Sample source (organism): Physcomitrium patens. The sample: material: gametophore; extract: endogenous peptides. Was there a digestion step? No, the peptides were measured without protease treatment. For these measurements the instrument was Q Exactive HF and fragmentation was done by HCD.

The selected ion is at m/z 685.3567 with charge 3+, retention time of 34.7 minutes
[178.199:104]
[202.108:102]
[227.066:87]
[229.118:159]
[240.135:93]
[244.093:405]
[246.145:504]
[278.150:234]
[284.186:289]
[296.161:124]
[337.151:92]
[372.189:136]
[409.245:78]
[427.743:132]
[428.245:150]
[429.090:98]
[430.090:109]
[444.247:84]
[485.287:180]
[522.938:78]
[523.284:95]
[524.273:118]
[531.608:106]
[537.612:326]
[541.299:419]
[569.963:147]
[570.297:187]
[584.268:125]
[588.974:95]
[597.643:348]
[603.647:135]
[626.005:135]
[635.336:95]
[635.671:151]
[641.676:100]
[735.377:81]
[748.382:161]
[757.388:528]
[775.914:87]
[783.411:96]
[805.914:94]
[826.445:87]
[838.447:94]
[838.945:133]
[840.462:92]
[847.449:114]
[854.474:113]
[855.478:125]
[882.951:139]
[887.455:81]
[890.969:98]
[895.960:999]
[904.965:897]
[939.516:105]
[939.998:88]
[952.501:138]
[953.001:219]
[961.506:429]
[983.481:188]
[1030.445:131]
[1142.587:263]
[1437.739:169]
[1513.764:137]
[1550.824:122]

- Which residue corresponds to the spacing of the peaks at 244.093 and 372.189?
  Spacing 128.096 -> lysine (K), residue mass 128.095.

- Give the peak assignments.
  246.145	y2
444.247	y4
541.299	y5
244.093	b2
372.189	b3
584.268	b5
983.481	b9
1513.764	b14
757.388	b14²⁺
805.914	b15²⁺
904.965	b17²⁺
961.506	b18²⁺
229.118	y2-NH3
523.284	y5-H2O
524.273	y5-NH3
227.066	b2-NH3
748.382	b14-H2O²⁺
895.960	b17-H2O²⁺
952.501	b18-H2O²⁺
953.001	b18-NH3²⁺
278.150	int. TPP-H2O
296.161	int. TPP
409.245	int. PPTL

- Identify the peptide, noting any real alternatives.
  1. DQKPDAKEAPKGFTPPTLN - 99%

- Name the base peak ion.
  m/z 895.960: b17-H2O²⁺, the first 17 residues (DQKPDAKEAPKGFTPPT), charge 2+ after loss of water.

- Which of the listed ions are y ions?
  y2, y4 and y5.